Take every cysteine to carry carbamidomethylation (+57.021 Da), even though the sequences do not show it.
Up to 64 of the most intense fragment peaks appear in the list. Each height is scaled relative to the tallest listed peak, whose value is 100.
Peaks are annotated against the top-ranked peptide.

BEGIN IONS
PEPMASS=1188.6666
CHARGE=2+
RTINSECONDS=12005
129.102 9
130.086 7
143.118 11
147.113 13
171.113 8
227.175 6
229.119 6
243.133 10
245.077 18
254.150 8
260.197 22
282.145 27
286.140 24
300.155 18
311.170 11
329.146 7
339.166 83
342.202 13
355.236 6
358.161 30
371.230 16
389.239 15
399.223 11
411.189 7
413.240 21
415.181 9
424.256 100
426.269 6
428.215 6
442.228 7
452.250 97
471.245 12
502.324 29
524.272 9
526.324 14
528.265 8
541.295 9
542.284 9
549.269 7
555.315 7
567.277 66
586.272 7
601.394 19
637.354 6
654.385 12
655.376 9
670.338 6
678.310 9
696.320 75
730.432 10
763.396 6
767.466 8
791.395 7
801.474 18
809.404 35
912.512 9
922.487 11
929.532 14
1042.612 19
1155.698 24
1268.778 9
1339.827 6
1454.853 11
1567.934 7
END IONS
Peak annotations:
147.113 y1 +K
260.197 y2 +L
389.239 y3 +E
502.324 y4 +L
601.394 y5 +V
730.432 y6 +E
801.474 y7 +A
929.532 y8 +Q
1042.612 y9 +L
1155.698 y10 +L
1268.778 y11 +I
1339.827 y12 +A
1454.853 y13 +D
1567.934 y14 +L
282.145 b3 +(-17.03)-QGL
339.166 b4 +G
452.250 b5 +I
567.277 b6 +D
696.320 b7 +E
809.404 b8 +L
922.487 b9 +L
129.102 y1-H2O
130.086 y1-NH3
371.230 y3-H2O
912.512 y8-NH3
549.269 b6-H2O
678.310 b7-H2O
791.395 b8-H2O
254.150 a3
311.170 a4
424.256 a5
143.118 int GL-CO
171.113 int GL
227.175 int LL
229.119 int ID
243.133 int EL
245.077 int DE
286.140 int GID
300.155 int LDA
329.146 int QAE
342.202 int LLD
355.236 int LLQ
358.161 int IDE
399.223 int LGID
413.240 int LLDA
415.181 int GIDE
426.269 int LLQA
428.215 int QAEV
442.228 int LQAE
471.245 int IDEL
Peptide call: (-17.03)-QGLGIDELLDAILLQAEVLELK
Est. probability: 99%
Mods: cyclisation to pyroglutamate on the N-terminus
Chemical formula: C108H182N24O35
Monoisotopic mass: 2375.3199 Da
Error: -0.5 ppm
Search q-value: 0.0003
Source protein: Translation initiation factor IF-2 (infB, B4F2B9)
Species: Proteus mirabilis
Measured neutral mass: 2375.319 Da
Residues whose order the peaks leave open: Q1-L3

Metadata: The study's record names Candida albicans and Proteus mirabilis HI4320. Conditions of this sample: strain: HI4320; medium: KBM cell culture medium; treatment: none (unconditioned medium); time: 5 h. Digestion protease: trypsin. Instrument of acquisition: Q Exactive HF.